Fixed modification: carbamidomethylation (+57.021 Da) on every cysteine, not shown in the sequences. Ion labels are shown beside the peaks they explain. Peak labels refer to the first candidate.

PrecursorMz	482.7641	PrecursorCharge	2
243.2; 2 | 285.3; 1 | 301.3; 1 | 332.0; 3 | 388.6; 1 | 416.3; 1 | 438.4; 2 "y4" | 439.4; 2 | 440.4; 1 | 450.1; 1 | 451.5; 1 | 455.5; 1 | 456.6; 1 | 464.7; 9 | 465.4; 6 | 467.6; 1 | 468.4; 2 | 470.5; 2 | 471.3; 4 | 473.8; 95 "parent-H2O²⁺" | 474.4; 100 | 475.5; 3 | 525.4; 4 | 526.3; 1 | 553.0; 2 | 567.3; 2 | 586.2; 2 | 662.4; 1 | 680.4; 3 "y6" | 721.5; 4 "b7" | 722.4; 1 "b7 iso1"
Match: QGVLEHGPK
Confidence: firm, 99%
Monoisotopic mass: 963.5138 Da
Precursor error: -0.1 ppm
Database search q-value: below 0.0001
Stretches of unproven order: Q1-V3, L4-E5, H6-G7, P8-K9

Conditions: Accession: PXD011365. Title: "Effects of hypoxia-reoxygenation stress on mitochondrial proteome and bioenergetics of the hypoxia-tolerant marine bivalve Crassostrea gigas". organism=Magallana gigas. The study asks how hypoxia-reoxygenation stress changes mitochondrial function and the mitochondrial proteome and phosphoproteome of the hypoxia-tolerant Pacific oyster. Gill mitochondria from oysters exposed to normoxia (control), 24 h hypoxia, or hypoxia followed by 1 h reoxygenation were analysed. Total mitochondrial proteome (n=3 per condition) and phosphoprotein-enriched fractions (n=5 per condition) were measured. Recorded for this sample: material: gill mitochondria; extract: phosphoprotein-enriched mitochondrial proteins. The proteins had been digested by trypsin. MS2 resolution: low (0.5 m/z tolerance).